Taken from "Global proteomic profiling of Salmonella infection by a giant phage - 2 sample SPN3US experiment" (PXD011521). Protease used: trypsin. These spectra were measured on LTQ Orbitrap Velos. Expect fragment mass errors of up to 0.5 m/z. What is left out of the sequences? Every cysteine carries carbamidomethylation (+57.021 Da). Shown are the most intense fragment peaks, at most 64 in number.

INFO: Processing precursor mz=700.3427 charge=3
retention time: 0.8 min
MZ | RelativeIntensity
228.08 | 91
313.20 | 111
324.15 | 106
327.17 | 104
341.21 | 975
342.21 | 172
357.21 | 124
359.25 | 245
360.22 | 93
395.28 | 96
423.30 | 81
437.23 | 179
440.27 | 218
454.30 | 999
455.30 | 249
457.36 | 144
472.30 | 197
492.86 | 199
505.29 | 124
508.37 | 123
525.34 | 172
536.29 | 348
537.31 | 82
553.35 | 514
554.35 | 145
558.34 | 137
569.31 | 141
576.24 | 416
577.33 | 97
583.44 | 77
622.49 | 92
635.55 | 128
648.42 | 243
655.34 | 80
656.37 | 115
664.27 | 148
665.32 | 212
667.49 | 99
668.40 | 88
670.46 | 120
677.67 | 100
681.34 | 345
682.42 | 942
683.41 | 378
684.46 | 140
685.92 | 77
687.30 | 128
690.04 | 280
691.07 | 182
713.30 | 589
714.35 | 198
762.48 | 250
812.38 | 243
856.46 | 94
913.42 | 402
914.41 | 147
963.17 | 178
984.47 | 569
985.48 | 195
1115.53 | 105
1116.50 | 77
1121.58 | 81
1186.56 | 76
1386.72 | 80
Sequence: RIEAVTGEGAMATVHAQSDR
Match confidence: 0.99
Monoisotopic mass: 2098.0225 Da | Precursor error: -7.7 ppm | Intensity explained: 35% | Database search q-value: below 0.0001 | Residues the ladder does not order: I2-V5, G9-M11, A12-T13, Q17-R20
Peak annotations: [(357.21, "y(6)(2+)"), (457.36, "b(9)(2+) or y(8)(2+)"), (492.86, "b(10)(2+) or y(9)(2+)"), (505.29, "y(4)"), (558.34, "y(10)(2+) or b(11)(2+)"), (569.31, "b(5)"), (576.24, "y(5)"), (577.33, "y(5) isotope"), (622.49, "y(12)(2+)"), (648.42, "y(19)(3+)"), (670.46, "b(6)"), (687.30, "y(13)(2+)"), (713.30, "y(6)"), (714.35, "y(6) isotope"), (762.48, "b(15)(2+)"), (812.38, "y(7)"), (856.46, "b(8)"), (913.42, "y(8) or b(9)"), (963.17, "b(19)(2+) or y(19)-18(2+)"), (984.47, "y(9)"), (985.48, "y(9) isotope"), (1115.53, "y(10) or b(11)"), (1386.72, "b(14)")]